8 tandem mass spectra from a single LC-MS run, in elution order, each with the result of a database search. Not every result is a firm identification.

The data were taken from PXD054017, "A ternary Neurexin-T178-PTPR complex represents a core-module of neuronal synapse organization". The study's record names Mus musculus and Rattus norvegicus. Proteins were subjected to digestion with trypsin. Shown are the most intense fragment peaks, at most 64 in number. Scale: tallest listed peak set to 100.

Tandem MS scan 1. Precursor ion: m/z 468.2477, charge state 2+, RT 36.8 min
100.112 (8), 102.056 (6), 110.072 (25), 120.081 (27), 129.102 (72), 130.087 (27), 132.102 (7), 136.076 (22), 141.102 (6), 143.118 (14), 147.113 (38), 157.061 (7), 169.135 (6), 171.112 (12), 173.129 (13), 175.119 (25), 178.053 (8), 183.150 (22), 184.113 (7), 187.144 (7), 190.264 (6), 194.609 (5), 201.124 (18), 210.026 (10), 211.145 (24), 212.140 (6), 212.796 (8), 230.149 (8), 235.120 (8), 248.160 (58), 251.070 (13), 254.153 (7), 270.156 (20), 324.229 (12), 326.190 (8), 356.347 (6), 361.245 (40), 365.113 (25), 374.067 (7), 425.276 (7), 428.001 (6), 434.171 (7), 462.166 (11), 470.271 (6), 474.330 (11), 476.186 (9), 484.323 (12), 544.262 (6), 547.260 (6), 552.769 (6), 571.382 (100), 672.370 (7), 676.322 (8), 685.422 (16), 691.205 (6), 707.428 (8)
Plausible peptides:
1. VC(triox)NPIITK [0.90]
Interpreted peaks:
- y1-H2O, 129.102
- y1-NH3, 130.087
- y1, 147.113
- y2-H2O, 230.149
- y2, 248.160
- b2, 251.070
- int. PII, 324.229
- y3, 361.245
- b3, 365.113
- int. PIIT, 425.276
- a4, 434.171
- b4, 462.166
- y4, 474.330
- y5, 571.382
- y6, 685.422

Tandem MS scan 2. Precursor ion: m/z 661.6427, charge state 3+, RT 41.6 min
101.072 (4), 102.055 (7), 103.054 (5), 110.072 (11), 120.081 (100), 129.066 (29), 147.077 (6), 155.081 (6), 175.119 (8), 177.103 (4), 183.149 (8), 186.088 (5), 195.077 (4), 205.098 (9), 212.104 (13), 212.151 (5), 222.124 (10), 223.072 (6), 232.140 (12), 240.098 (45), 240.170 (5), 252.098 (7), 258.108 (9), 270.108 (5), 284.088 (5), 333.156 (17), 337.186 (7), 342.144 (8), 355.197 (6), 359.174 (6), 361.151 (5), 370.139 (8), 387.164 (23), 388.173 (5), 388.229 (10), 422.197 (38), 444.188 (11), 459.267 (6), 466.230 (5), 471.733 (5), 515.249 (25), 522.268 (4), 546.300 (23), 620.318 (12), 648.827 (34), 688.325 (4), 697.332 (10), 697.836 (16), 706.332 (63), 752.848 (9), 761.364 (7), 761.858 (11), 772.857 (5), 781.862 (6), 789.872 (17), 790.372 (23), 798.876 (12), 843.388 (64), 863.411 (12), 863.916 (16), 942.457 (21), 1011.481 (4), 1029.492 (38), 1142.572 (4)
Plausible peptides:
1. EQFGQD(-h2o)GPISVHC(cam)SAGVGR [0.90]
Interpreted peaks:
- imm(Q), 101.072
- a1, 102.055
- imm(H), 110.072
- imm(F), 120.081
- int. AG, 129.066
- int. GP, 155.081
- y1, 175.119
- int. FG-CO, 177.103
- int. GQ, 186.088
- int. FG, 205.098
- y2, 232.140
- b2-H2O, 240.098
- int. D(-h2o)GP, 252.098
- b2, 258.108
- int. QFG, 333.156
- int. GPIS, 355.197
- b3-H2O, 387.164
- y4, 388.229
- y8(2+), 422.197
- b4-H2O, 444.188
- y5, 459.267
- y9(2+), 471.733
- y10(2+), 515.249
- y6, 546.300
- y12(2+), 620.318
- y13(2+), 648.827
- y7-H2O, 688.325
- y14(2+), 697.332
- y14(2+) M+1, 697.836
- y7, 706.332
- y15-NH3(2+), 752.848
- y15(2+), 761.364
- y16(2+), 789.872
- y16(2+) M+1, 790.372
- y8, 843.388
- y17(2+), 863.411
- y17(2+) M+1, 863.916
- y9, 942.457
- y10-H2O, 1011.481
- y10, 1029.492
- y11, 1142.572

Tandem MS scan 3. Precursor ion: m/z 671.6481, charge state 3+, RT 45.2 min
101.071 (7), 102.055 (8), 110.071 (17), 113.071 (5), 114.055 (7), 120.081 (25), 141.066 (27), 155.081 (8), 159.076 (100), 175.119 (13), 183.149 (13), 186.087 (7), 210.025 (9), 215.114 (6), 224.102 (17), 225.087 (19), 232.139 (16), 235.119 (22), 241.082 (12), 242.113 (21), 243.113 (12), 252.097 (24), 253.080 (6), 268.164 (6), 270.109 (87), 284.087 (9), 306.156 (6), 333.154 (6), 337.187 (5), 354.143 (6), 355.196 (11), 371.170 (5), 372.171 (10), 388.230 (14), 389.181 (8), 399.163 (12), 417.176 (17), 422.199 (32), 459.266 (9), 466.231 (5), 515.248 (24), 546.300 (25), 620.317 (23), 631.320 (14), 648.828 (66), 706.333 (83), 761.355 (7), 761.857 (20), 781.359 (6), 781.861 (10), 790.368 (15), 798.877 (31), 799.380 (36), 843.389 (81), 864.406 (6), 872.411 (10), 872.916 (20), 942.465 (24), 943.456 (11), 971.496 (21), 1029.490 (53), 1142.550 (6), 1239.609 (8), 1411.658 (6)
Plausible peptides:
1. C(cam)NPLDAGPM(ox)VVHC(cam)SAGVGR [0.90]
Interpreted peaks:
- imm(H), 110.071
- y1, 175.119
- y2-NH3, 215.114
- y2, 232.139
- y4, 388.230
- y8(2+), 422.199
- y5, 459.266
- y6, 546.300
- y7, 706.333
- y8, 843.389
- y9, 942.465

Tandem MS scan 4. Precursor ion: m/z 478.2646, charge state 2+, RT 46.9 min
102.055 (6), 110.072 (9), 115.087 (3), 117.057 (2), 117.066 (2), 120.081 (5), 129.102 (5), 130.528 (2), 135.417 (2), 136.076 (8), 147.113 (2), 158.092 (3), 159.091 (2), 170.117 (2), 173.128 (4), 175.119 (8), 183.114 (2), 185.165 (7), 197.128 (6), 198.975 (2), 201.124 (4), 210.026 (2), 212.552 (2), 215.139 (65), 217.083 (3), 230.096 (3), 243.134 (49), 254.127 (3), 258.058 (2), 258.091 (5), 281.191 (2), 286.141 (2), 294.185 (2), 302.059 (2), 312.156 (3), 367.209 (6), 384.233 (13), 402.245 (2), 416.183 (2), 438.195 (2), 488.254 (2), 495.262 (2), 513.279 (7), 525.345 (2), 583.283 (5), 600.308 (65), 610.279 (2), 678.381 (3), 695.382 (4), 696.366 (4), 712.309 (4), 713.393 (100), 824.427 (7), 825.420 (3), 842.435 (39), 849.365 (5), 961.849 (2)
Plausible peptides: none found

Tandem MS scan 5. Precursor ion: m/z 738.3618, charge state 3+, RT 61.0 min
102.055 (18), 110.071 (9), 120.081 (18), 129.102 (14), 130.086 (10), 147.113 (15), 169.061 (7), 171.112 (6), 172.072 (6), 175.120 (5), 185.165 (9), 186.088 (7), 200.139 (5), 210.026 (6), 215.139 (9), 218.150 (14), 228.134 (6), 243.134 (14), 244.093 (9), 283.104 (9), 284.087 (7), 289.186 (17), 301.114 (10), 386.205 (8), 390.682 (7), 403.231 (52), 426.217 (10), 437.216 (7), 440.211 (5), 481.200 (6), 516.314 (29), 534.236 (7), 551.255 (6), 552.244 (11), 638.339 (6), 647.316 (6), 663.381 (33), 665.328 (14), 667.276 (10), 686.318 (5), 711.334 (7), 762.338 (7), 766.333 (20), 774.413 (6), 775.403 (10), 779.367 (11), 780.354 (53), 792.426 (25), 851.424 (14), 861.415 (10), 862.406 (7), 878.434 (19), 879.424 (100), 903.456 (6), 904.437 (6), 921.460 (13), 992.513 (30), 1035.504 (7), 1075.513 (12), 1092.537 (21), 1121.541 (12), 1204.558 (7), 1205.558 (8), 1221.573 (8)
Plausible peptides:
1. LGEHN(deam)INVLEGNEQFVNSAK [0.70]
2. LGEHNIDVLEGGEQFIDAEK [0.10]
The evidence is split between these peptides.
Interpreted peaks (first sequence):
- imm(E), 102.055
- imm(H), 110.071
- imm(F), 120.081
- y1-H2O, 129.102
- y1-NH3, 130.086
- y1, 147.113
- b2, 171.112
- y2-H2O, 200.139
- y2, 218.150
- int. EGN-H2O, 283.104
- int. EGN, 301.114
- b4, 437.216
- b5-H2O, 534.236
- b5, 552.244
- b6-H2O, 647.316
- b6, 665.328
- b7-NH3, 762.338
- y7-H2O, 775.403
- b7, 779.367
- b8-NH3, 861.415
- b8, 878.434
- y8-H2O, 904.437
- y10-H2O, 1075.513
- y11-H2O, 1204.558
- y11-NH3, 1205.558

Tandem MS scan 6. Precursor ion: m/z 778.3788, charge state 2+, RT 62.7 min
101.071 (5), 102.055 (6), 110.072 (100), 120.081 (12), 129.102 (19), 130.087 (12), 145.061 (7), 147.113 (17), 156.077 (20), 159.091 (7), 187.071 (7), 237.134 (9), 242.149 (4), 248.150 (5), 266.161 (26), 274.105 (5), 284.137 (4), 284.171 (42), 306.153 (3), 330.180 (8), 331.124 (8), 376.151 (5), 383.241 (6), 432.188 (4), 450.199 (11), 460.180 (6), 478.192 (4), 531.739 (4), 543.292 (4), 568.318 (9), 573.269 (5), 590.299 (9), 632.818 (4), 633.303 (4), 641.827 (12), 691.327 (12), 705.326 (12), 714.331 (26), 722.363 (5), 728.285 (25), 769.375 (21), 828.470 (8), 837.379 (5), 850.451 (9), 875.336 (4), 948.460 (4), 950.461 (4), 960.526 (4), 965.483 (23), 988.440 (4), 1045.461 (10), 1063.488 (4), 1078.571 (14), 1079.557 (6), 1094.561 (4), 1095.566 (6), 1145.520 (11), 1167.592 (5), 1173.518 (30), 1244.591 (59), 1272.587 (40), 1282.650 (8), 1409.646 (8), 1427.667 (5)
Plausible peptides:
1. SGEGFIDFIGQVHK plus a sodium ion in place of a proton (+21.982 Da), site not determined [0.90]
Interpreted peaks:
- imm(Q), 101.071
- imm(E), 102.055
- imm(H), 110.072
- imm(F), 120.081
- y1-H2O, 129.102
- y1-NH3, 130.087
- b2, 145.061
- y1, 147.113
- int. GE, 187.071
- int. VH, 237.134
- y2-H2O, 266.161
- b3, 274.105
- y2, 284.171
- b4, 331.124
- y3, 383.241
- a5, 450.199
- b5-H2O, 460.180
- b5, 478.192
- y5, 568.318
- b6-H2O, 573.269
- y11-H2O(2+), 632.818
- y11(2+), 641.827
- b13(2+), 705.326
- b7, 728.285
- prec-H2O(2+), 769.375
- y7, 828.470
- y8-NH3, 948.460
- y8, 965.483
- b9, 988.440
- b10, 1045.461
- y9, 1078.571
- a11, 1145.520
- b11, 1173.518
- a12, 1244.591
- b12, 1272.587
- y11, 1282.650
- b13, 1409.646

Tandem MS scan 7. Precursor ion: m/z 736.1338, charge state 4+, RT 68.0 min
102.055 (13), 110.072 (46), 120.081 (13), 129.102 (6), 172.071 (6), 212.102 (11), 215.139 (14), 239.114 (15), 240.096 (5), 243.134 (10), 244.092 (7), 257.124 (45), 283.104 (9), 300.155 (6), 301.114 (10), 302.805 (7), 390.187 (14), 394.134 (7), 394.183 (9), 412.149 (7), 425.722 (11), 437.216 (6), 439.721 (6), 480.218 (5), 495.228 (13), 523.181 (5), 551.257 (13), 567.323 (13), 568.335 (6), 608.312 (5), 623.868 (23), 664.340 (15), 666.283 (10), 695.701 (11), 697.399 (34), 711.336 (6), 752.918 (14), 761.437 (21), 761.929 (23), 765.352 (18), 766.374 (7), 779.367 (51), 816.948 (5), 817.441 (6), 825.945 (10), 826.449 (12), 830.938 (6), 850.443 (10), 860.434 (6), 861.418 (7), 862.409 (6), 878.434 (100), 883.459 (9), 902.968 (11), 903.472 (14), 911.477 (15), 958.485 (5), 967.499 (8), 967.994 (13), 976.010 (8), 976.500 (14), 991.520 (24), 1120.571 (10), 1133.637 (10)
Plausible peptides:
1. LGEHNINVLEGNEQFIDAANIIKHPK(fo) [0.30]
2. LGEHNINVLEGNEQFIDAANIIK(fo)HPK [0.05]
The doubt is over which residue is modified.
Interpreted peaks (first sequence):
- imm(E), 102.055
- imm(H), 110.072
- imm(F), 120.081
- int. AAN, 257.124
- int. EGN-H2O, 283.104
- b3, 300.155
- int. EGN, 301.114
- b4, 437.216
- b5, 551.257
- y16(3+), 608.312
- b6, 664.340
- y13-H2O(2+), 752.918
- y13(2+), 761.929
- y14-H2O(2+), 817.441
- y14(2+), 826.449
- b8-NH3, 860.434
- y15(2+), 883.459
- y16-H2O(2+), 902.968
- y16-NH3(2+), 903.472
- y17-H2O(2+), 967.499
- y17-NH3(2+), 967.994
- y17(2+), 976.500

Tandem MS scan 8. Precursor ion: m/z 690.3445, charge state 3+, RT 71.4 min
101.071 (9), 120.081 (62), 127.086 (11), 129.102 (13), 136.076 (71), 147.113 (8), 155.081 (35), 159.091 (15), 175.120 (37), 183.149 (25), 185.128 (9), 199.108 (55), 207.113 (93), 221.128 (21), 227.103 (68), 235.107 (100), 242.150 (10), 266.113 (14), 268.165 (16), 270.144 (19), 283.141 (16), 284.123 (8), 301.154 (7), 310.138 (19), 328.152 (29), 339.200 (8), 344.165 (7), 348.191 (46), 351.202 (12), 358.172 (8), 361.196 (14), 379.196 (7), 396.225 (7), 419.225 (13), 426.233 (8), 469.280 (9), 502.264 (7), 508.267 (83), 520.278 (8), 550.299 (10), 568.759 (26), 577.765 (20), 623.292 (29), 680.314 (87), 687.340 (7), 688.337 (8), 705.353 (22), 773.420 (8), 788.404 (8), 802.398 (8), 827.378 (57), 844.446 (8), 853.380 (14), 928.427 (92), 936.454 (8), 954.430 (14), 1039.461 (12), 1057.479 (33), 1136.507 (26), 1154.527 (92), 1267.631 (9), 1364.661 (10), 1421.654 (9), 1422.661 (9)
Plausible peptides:
1. AYIATQGPLPETFGDFWR [0.99]
Interpreted peaks:
- imm(Q), 101.071
- imm(F), 120.081
- int. GP-CO, 127.086
- imm(Y), 136.076
- int. GP, 155.081
- imm(W), 159.091
- y1, 175.120
- int. IA, 185.128
- int. PE-CO, 199.108
- a2, 207.113
- int. PE, 227.103
- b2, 235.107
- int. GPL, 268.165
- int. QGP, 283.141
- int. PET-H2O, 310.138
- int. PET, 328.152
- y2-NH3, 344.165
- b3, 348.191
- int. ATQG, 358.172
- y2, 361.196
- int. QGPL, 396.225
- b4, 419.225
- b5-H2O, 502.264
- y3, 508.267
- b5, 520.278
- y9-H2O(2+), 568.759
- y9(2+), 577.765
- y4, 623.292
- y5, 680.314
- b7-H2O, 687.340
- b7-NH3, 688.337
- b7, 705.353
- b8, 802.398
- y6, 827.378
- y7, 928.427
- y8-H2O, 1039.461
- y8, 1057.479
- y9-H2O, 1136.507
- y9, 1154.527
- y10, 1267.631
- y11, 1364.661